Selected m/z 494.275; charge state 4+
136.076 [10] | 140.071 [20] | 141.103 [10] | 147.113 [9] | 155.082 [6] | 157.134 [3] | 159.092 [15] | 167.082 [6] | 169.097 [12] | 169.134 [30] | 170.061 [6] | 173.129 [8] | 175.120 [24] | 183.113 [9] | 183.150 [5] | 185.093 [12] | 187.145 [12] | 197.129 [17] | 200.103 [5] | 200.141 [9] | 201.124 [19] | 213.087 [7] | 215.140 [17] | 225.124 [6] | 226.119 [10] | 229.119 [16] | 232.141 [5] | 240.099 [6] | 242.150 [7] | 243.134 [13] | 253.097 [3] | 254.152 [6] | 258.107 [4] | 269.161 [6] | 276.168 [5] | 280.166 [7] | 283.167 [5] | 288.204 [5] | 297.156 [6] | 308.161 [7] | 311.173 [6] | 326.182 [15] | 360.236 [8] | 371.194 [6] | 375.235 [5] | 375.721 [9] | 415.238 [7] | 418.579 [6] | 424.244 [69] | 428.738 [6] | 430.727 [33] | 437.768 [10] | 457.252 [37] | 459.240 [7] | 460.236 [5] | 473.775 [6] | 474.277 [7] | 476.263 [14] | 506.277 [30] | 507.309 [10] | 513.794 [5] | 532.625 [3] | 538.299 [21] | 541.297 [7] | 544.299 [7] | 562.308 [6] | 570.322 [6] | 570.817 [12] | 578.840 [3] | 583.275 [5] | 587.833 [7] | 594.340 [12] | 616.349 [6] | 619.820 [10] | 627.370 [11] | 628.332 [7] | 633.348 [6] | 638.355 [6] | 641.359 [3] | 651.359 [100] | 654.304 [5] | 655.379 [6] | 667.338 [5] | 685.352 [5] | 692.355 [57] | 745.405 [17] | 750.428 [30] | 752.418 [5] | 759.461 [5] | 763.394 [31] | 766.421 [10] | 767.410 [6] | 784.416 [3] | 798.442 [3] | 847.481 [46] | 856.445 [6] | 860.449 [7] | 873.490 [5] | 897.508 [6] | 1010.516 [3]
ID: ETLEQAKVEVPVGSFKGR (confident)
Monoisotopic mass: 1973.0582 Da; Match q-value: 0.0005; Protein: Plectin (Plec, Q9QXS1); Species: Mus musculus
Peak annotations:
m/z 175.12: y1
m/z 232.14: y2
m/z 360.24: y3
m/z 507.31: y4
m/z 254.15: y4 2+
m/z 594.34: y5
m/z 651.36: y6
m/z 326.18: y6 2+
m/z 750.43: y7
m/z 375.72: y7 2+
m/z 847.48: y8
m/z 424.24: y8 2+
m/z 283.17: y8 3+
m/z 473.78: y9 2+
m/z 538.30: y10 2+
m/z 587.83: y11 2+
m/z 544.30: y15 3+
m/z 633.35: y6-H2O
m/z 415.24: y8-H2O 2+
m/z 213.09: b2-H2O
m/z 583.28: b5-H2O
m/z 654.30: b6-H2O
m/z 1010.52: b9-H2O
m/z 371.19: internal LEQ
m/z 616.35: internal PVGSFK
m/z 474.28: y9 2+ isotope

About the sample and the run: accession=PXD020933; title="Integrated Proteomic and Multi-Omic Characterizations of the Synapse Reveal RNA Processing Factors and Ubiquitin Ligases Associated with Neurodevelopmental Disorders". The study's record names Homo sapiens and Mus musculus. Peptides were produced with trypsin as the protease. MS2 spectra: HCD, acquired on Q Exactive.